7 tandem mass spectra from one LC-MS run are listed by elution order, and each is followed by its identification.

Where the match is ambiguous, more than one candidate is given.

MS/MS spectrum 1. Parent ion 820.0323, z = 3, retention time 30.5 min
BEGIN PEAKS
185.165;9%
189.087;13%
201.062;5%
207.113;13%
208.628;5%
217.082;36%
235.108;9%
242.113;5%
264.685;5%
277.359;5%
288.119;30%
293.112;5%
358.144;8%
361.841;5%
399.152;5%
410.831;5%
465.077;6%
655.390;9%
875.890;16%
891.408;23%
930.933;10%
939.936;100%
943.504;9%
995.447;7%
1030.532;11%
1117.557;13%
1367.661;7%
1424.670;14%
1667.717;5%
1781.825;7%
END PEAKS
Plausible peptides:
1. SEAYEPPMEGSYSSGSGSPARPSK [90%]
Interpreted peaks:
655.390,y6+
943.504,y10+
1030.532,y11+
1117.557,y12+
1367.661,y14+
1424.670,y15+
1781.825,y18+
891.408,y18++
939.936,y19++
217.082,b2+
288.119,b3+
1667.717,y17-NH3+
930.933,y19-H2O++
995.447,y20-H2O++
189.087,a2+
207.113,internal AY-CO
235.108,internal AY
242.113,internal GSP
293.112,internal YE
358.144,internal PME

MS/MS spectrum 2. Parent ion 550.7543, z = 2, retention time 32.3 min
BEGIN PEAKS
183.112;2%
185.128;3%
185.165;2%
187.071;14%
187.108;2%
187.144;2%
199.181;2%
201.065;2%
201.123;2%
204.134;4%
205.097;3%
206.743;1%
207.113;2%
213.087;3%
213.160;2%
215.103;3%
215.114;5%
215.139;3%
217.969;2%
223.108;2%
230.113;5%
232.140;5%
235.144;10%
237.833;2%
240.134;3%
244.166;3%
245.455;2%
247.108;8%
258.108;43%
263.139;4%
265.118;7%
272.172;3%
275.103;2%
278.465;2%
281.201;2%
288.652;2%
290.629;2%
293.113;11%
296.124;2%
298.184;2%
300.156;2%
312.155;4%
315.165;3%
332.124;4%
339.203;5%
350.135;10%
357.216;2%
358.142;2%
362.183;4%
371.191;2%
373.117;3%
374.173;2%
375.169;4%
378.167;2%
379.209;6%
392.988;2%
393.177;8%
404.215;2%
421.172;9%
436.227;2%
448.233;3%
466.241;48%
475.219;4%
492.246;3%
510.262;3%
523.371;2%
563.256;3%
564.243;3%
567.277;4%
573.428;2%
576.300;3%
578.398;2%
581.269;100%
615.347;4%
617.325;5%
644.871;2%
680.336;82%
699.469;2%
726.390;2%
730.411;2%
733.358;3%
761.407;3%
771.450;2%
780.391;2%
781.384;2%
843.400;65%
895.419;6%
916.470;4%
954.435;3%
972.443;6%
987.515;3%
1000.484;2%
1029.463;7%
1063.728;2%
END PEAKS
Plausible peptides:
1. AGEYVDSFGR [99%]
Interpreted peaks:
232.140,y2+
379.209,y3+
466.241,y4+
581.269,y5+
680.336,y6+
843.400,y7+
972.443,y8+
1029.463,y9+
258.108,b3+
421.172,b4+
215.114,y2-NH3+
362.183,y3-NH3+
448.233,y4-H2O+
563.256,y5-H2O+
564.243,y5-NH3+
954.435,y8-H2O+
230.113,a3+
393.177,a4+
187.071,internal GE
187.108,internal VD-CO
205.097,internal FG
215.103,internal VD
235.144,internal YV-CO
263.139,internal YV
265.118,internal EY-CO
275.103,internal EY-H2O
293.113,internal EY
332.124,internal GEY-H2O
350.135,internal GEY
378.167,internal YVD

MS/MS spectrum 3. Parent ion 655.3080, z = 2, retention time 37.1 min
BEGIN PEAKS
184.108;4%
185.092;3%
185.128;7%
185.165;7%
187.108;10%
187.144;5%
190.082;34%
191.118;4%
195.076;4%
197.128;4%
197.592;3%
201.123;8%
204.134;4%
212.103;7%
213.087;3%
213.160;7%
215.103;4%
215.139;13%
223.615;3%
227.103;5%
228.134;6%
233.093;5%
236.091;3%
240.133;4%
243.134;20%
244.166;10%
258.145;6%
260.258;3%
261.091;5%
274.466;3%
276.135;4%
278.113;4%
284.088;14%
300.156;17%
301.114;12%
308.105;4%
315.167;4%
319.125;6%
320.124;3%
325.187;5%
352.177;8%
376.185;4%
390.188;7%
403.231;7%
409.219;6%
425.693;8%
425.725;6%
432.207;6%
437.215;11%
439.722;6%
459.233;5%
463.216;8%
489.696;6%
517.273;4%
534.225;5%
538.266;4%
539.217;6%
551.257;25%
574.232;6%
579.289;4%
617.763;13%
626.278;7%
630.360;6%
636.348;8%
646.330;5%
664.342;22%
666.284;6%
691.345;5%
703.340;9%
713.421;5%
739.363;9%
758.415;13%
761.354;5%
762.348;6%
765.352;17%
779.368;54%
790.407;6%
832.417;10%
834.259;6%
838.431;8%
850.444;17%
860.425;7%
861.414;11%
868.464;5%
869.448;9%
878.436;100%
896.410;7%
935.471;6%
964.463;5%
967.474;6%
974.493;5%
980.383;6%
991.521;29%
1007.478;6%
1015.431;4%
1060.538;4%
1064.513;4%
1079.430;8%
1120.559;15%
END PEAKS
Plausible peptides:
1. NPMEVLYSNDK [90%]
Interpreted peaks:
376.185,y3+
463.216,y4+
626.278,y5+
739.363,y6+
838.431,y7+
967.474,y8+
212.103,b2+
195.076,b2-NH3+
184.108,a2+

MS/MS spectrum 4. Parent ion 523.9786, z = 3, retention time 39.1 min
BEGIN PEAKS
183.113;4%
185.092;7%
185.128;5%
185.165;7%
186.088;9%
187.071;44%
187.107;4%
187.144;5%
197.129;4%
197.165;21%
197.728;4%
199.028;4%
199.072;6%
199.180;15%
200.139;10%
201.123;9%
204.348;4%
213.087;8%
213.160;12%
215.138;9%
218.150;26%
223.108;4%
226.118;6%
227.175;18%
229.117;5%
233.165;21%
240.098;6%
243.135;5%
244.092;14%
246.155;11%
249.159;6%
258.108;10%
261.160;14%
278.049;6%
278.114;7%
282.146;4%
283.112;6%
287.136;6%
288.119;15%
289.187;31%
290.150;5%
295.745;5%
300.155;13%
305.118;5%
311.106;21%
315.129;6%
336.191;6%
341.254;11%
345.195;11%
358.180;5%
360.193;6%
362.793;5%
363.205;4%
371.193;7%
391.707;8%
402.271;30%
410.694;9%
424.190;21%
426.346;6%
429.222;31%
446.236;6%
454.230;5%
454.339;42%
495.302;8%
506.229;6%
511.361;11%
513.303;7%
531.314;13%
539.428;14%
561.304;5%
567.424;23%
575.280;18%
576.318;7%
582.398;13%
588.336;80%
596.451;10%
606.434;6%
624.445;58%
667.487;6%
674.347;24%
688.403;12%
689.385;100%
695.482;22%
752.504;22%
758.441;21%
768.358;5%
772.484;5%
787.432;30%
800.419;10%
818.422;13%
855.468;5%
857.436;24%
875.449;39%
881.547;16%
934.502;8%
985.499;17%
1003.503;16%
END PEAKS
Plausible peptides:
1. KVLLIGAGETGELAAK [99%]
Interpreted peaks:
218.150,y2+
289.187,y3+
402.271,y4+
531.314,y5+
588.336,y6+
689.385,y7+
345.195,y7++
818.422,y8+
875.449,y9+
1003.503,y11+
341.254,b3+
454.339,b4+
567.424,b5+
624.445,b6+
695.482,b7+
752.504,b8+
881.547,b9+
200.139,y2-H2O+
201.123,y2-NH3+
513.303,y5-H2O+
336.191,y7-H2O++
800.419,y8-H2O+
857.436,y9-H2O+
429.222,y9-H2O++
985.499,y11-H2O+
606.434,b6-H2O+
576.318,b12-NH3++
426.346,a4+
539.428,a5+
596.451,a6+
667.487,a7+
185.128,internal LA
185.165,internal VL-CO
186.088,internal GAG
187.071,internal GE
199.180,internal LL-CO
213.160,internal VL
215.138,internal EL-CO
227.175,internal LL
240.098,internal AGE-H2O
243.135,internal EL
258.108,internal AGE
282.146,internal GEL-H2O
288.119,internal GET
300.155,internal GEL
315.129,internal GAGE
371.193,internal GELA
Likely also present: IFIVEAAER, charge 2, m/z 524.30; its peaks: b2+ 261.160, y4+ 446.236, y5+ 575.280, y6+ 674.347, y7+ 787.432, y8+ 934.502

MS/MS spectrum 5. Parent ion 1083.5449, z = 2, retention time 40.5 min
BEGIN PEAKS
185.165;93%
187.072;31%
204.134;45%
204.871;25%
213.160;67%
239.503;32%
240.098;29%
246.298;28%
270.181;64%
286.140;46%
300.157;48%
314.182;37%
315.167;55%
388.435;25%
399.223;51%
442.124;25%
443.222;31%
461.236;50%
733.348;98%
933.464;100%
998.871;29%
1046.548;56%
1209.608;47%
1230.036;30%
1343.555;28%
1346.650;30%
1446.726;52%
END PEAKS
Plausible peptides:
1. LVGEIGSGPM(ox)YLSINSAEQGK [90%]
Interpreted peaks:
204.134,y2+
461.236,y4+
733.348,y7+
933.464,y9+
1046.548,y10+
1209.608,y11+
213.160,b2+
270.181,b3+
399.223,b4+
314.182,y3-H2O+
315.167,y3-NH3+
443.222,y4-H2O+
1446.726,y14-CH4SO+
185.165,a2+
187.072,internal GE
286.140,internal VGE
300.157,internal GEI

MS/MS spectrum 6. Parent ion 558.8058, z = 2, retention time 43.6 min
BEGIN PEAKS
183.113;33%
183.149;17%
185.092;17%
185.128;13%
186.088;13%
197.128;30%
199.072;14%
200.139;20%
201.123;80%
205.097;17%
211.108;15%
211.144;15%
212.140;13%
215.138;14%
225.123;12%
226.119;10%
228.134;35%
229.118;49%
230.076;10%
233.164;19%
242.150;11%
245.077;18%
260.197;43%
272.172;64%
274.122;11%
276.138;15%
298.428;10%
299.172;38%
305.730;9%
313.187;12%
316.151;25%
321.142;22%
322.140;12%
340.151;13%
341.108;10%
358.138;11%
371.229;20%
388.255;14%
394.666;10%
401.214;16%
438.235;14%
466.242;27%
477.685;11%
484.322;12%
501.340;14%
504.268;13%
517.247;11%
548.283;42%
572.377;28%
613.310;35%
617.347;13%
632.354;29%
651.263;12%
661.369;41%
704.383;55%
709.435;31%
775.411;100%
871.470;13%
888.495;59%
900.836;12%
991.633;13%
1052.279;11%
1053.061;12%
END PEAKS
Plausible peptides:
1. EVINLFEPR [99%]
Interpreted peaks:
272.172,y2+
401.214,y3+
548.283,y4+
661.369,y5+
775.411,y6+
888.495,y7+
229.118,b2+
871.470,y7-NH3+
211.108,b2-H2O+
438.235,b4-H2O+
201.123,a2+

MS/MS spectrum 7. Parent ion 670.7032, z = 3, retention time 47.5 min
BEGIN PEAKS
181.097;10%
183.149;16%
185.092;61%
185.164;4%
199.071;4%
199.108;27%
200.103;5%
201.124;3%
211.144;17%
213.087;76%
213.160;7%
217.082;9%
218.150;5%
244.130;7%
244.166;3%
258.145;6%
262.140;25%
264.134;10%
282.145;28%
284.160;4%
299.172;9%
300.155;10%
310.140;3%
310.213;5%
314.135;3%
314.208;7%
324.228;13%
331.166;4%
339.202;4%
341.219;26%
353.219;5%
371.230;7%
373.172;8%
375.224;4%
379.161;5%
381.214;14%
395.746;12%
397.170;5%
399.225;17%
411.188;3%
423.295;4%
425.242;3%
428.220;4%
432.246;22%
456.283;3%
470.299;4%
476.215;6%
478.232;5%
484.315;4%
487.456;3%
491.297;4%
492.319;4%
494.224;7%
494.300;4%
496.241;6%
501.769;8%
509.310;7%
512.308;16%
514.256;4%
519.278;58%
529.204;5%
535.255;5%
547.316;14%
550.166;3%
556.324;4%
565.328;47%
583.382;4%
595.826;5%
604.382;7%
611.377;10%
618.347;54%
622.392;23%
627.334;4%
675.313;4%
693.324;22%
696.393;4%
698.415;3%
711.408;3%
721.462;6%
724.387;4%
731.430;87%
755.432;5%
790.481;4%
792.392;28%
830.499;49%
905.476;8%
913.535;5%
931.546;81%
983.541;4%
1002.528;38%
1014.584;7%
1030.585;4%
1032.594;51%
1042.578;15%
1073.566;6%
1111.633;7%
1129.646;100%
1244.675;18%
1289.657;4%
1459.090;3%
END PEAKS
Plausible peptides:
1. QAVPLLVSEAPIVGTGMEAK [99%]
Interpreted peaks:
218.150,y2+
478.232,y4+
535.255,y5+
693.324,y7+
792.392,y8+
905.476,y9+
1002.528,y10+
501.769,y10++
1073.566,y11+
200.103,b2+
299.172,b3+
509.310,b5+
622.392,b6+
721.462,b7+
201.124,y2-NH3+
310.140,y6-NH3++
675.313,y7-H2O+
282.145,b3-NH3+
491.297,b5-H2O+
604.382,b6-H2O+
790.481,b8-H2O+

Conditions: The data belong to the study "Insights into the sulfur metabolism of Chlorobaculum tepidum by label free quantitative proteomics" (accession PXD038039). The biological source of the sample is Chlorobaculum tepidum TLS. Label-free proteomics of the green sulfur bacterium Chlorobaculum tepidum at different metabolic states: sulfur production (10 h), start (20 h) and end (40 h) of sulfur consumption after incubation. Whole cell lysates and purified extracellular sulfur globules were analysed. Digestion protease: trypsin. The fragments were produced by HCD.